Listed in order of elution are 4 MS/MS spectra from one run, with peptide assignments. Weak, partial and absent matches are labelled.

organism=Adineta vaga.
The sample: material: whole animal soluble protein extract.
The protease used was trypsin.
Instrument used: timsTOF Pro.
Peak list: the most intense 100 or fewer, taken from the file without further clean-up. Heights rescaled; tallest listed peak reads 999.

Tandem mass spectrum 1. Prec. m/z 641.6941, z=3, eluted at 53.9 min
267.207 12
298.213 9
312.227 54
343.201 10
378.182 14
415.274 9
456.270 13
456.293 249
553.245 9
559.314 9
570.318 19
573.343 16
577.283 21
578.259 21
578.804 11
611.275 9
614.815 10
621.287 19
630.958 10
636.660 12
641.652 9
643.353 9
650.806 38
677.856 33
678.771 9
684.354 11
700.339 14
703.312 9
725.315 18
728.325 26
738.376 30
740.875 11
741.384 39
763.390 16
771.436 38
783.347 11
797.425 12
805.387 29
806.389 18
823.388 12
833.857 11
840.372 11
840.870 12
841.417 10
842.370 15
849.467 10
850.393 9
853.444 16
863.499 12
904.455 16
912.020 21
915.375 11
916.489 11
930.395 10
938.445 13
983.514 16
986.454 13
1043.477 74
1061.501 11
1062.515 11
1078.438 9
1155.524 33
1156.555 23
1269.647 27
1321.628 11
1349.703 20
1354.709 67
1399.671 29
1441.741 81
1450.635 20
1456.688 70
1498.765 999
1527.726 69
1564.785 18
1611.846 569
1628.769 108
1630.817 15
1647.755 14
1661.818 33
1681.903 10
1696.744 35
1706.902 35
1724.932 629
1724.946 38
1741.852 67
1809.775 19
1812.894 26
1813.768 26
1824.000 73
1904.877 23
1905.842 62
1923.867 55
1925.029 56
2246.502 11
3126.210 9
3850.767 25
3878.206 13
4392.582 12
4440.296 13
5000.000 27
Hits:
* VVIIGSTNRPDSIDPALR	0.99
Order taken from the database: T7-N8, P10-D11, S12-D14, P15-R18
Annotation: 312.227 is b3, 456.293 is y4, 570.318 is y10++, 677.856 is y12++, 740.875 is y14-H2O++, 771.436 is y7, 797.425 is y15-H2O++, 983.514 is y9, 1354.709 is y12, 1441.741 is y13, 1498.765 is y14, 1611.846 is y15, 1724.932 is y16, 1824.000 is y17

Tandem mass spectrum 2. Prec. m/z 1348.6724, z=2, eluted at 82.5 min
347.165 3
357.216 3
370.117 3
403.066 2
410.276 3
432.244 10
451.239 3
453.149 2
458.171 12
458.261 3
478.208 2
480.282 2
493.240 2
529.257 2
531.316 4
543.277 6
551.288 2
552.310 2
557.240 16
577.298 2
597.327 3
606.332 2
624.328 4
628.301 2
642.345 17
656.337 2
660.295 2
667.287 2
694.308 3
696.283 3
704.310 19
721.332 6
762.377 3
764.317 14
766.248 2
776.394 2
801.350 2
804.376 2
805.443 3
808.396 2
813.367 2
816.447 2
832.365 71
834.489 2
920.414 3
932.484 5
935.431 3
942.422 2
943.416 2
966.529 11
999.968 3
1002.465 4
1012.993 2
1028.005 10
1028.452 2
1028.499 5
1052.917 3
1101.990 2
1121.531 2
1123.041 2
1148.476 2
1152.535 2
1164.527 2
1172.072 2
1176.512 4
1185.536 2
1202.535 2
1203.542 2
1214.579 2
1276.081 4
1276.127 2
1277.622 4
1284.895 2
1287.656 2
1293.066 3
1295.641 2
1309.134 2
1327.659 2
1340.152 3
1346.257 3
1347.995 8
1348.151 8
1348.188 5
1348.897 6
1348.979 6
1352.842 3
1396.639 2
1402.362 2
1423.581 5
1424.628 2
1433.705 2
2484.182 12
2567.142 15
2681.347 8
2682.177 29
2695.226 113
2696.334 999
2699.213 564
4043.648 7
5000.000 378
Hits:
* VLGSVGEPINPEAWEWYHTVVGEK	0.60
Annotation: 357.216 is b4, 432.244 is y4, 531.316 is y5, 624.328 is b7-H2O, 642.345 is b7, 808.396 is y13-H2O++, 932.484 is y8, 966.529 is b10, 1028.005 is y17++, 1028.499 is y17++ M+1, 1340.152 is precursor-NH3++, 1433.705 is y11, 2484.182 is y22, 2696.334 is precursor

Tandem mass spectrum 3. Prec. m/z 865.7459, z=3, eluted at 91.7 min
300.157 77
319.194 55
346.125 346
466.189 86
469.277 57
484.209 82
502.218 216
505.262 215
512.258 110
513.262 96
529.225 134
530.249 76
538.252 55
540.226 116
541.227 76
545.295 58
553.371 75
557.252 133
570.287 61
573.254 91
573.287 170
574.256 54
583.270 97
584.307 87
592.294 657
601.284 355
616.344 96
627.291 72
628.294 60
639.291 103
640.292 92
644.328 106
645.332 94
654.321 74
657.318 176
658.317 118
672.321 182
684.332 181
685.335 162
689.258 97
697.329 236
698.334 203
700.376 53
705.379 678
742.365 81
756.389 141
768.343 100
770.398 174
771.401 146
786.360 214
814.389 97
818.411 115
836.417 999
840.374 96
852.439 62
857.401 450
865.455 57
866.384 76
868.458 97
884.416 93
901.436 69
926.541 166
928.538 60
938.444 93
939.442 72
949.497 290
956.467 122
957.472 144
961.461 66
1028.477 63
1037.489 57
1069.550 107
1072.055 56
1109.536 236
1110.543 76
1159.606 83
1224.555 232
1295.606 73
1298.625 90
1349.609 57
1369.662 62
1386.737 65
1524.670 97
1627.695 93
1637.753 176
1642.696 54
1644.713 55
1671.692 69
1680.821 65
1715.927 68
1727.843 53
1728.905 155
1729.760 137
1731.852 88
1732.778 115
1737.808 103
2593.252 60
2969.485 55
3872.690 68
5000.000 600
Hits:
* AEVSDVANAVLDNADC[Carbamidomethyl]IM[Oxidation]LSGESAK	0.90
Order taken from the database: A1-V3, S4-D5, D12-N13, D15-C16, I17-K25
Annotation: 300.157 is b3, 484.209 is b5-H2O, 502.218 is b5, 573.287 is a6, 583.270 is b6-H2O, 601.284 is b6, 644.328 is a7, 654.321 is b7-H2O, 672.321 is b7, 768.343 is b8-H2O, 786.360 is b8, 840.374 is b9-NH3, 857.401 is b9, 938.444 is b10-H2O, 939.442 is b10-H2O M+1, 956.467 is b10, 957.472 is b10 M+1, 1069.550 is b11, 1298.625 is b13, 1369.662 is b14, 1627.695 is b16-NH3, 1644.713 is b16

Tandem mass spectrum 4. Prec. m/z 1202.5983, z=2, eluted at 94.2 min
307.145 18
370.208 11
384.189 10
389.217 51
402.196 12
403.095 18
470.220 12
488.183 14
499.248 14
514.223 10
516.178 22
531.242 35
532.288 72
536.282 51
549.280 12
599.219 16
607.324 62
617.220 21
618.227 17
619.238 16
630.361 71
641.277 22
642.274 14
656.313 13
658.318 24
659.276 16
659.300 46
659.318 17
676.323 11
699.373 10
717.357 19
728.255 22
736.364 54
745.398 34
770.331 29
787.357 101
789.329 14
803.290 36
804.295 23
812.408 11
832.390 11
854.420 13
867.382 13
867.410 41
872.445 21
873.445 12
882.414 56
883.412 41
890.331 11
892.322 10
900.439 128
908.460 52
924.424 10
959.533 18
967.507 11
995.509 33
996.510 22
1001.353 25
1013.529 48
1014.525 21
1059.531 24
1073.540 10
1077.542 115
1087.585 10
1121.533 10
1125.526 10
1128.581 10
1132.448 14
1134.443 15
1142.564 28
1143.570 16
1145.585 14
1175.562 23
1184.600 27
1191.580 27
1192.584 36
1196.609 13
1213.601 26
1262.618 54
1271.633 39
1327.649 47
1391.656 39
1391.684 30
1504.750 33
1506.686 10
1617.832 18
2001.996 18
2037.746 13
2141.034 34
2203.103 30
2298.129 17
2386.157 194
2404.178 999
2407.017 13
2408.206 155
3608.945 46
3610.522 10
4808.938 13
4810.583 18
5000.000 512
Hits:
* NSSIEQQILEANPIMEAFGNAK	0.99
Order taken from the database: S3-I4, P13-I14, G19-K22
Annotation: 370.208 is int. QQI, 384.189 is b4-H2O, 389.217 is y4, 402.196 is b4, 499.248 is int. IEQQ, 514.223 is b5-NH3, 531.242 is b5, 536.282 is y5, 607.324 is y6, 659.300 is b6, 736.364 is y7, 770.331 is b7-NH3, 787.357 is b7, 867.410 is y8, 872.445 is a8, 873.445 is a8 M+1, 900.439 is b8, 995.509 is b9-H2O, 996.510 is b9-H2O M+1, 1013.529 is b9, 1014.525 is b9 M+1, 1059.531 is y10-H2O, 1077.542 is y10, 1125.526 is b10-NH3, 1142.564 is b10, 1143.570 is b10 M+1, 1145.585 is y21++, 1191.580 is y11, 1192.584 is y11 M+1, 1213.601 is b11, 1262.618 is y12, 1327.649 is b12, 1391.656 is y13, 1504.750 is y14, 1617.832 is y15, 2203.103 is y20, 2404.178 is precursor